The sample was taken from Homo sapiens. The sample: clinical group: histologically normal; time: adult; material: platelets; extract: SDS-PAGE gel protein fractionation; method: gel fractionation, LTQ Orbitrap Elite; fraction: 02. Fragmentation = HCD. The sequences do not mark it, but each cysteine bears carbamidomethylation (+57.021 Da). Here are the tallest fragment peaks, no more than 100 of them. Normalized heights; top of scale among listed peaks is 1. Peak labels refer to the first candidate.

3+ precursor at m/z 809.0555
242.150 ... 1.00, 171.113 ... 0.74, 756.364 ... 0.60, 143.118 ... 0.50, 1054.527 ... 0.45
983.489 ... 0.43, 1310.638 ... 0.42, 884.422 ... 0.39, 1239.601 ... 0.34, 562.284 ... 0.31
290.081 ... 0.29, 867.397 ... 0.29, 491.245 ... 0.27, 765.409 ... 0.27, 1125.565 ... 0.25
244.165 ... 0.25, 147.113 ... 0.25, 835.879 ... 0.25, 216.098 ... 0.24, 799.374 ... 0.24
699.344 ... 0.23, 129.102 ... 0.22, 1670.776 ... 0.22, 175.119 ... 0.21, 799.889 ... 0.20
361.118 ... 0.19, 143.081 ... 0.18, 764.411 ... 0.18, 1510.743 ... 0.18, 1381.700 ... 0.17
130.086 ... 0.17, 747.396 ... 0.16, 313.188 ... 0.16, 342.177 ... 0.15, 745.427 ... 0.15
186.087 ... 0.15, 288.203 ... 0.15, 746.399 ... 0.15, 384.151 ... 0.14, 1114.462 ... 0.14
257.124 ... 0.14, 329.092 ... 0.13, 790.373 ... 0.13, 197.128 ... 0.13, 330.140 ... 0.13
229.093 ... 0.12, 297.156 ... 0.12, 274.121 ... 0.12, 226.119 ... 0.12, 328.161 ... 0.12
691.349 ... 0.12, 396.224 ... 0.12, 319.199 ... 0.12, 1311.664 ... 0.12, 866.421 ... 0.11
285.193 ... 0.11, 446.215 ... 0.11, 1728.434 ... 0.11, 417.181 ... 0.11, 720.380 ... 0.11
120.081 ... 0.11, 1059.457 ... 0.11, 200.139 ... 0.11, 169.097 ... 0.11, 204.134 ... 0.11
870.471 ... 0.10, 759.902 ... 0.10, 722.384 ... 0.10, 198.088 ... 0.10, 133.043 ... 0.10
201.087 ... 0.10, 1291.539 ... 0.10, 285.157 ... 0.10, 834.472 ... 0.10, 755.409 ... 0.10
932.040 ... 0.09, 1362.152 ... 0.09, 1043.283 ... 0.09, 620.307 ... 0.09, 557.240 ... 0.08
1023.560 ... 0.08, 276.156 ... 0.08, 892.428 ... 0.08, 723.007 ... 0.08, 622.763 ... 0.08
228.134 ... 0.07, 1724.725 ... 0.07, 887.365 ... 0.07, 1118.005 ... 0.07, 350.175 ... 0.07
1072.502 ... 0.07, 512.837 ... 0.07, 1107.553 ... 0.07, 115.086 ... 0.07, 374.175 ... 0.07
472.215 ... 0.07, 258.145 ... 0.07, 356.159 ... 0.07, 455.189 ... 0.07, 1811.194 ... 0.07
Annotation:
- y1, 147.113
- y2, 276.156
- y4, 491.245
- y5, 562.284
- y6, 699.344
- y6 2+, 350.175
- y7, 756.364
- y8, 884.422
- y9, 983.489
- y10, 1054.527
- y11, 1125.565
- y12, 1239.601
- y12 2+, 620.307
- y13, 1310.638
- y14, 1381.700
- y14 2+, 691.349
- y15, 1510.743
- y16, 1670.776
- y16 2+, 835.879
- y17 2+, 892.428
- b2, 171.113
- b3, 242.150
- b4, 313.188
- b8, 755.409
- y1-H2O, 129.102
- y1-NH3, 130.086
- y2-H2O, 258.145
- y8-H2O, 866.421
- y8-NH3, 867.397
- y11-H2O, 1107.553
- b5-H2O, 396.224
- a2, 143.118
- a4, 285.193
- int AA-CO, 115.086
- int AA, 143.081
- int AN, 186.087
- int TN-H2O, 198.088
- int NL-CO, 200.139
- int EA, 201.087
- int TN, 216.098
- int NL, 228.134
- int NN, 229.093
- int AAN, 257.124
- int LC, 274.121
- int VQG, 285.157
- int CE, 290.081
- int AANA, 328.161
- int TNN, 330.140
- int NNL, 342.177
- int CEA, 361.118
- Imm-C(cam), 133.043
Putative IDs:
* VAAATNNLCEAANAAVQGHASQEK	confident
Elemental formula: C98H161N33O37S; Precursor error: -0.2 ppm; Share of listed intensity explained: 66%; Bonds covered: 19 of 23; Precursor neutral mass: 2424.145 Da; Stretches of unproven order: V1-A2, T5-N7, S21-Q22